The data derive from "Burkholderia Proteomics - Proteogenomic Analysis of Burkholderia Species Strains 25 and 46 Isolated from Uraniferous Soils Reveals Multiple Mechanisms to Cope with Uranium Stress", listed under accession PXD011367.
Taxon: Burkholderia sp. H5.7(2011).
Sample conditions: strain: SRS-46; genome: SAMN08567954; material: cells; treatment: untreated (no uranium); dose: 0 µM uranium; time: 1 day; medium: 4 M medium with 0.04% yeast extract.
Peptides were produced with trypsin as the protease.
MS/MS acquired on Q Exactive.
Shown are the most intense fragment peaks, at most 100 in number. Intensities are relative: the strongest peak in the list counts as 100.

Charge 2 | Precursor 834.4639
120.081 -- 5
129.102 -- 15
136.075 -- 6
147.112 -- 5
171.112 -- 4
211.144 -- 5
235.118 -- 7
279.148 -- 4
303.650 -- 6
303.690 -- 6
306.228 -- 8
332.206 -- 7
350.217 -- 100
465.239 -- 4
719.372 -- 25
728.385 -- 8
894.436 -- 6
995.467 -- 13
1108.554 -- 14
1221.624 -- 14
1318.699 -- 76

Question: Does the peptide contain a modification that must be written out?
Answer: None.

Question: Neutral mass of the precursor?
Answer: (m/z − 1.00728) × 2 = 1666.913 Da.

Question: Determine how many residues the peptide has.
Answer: 15 residues in total.

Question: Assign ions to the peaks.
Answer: y1 (147.112); y4 (465.239); y8 (894.436); y9 (995.467); y10 (1108.554); y11 (1221.624); y12 (1318.699); y13²⁺ (728.385); b3 (350.217); y1-H2O (129.102); y13-H2O²⁺ (719.372); b3-H2O (332.206); internal PL (211.144); internal HP (235.118); immonium F (120.081)

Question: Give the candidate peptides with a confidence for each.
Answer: VLHPLLTATQEGNFK (99%)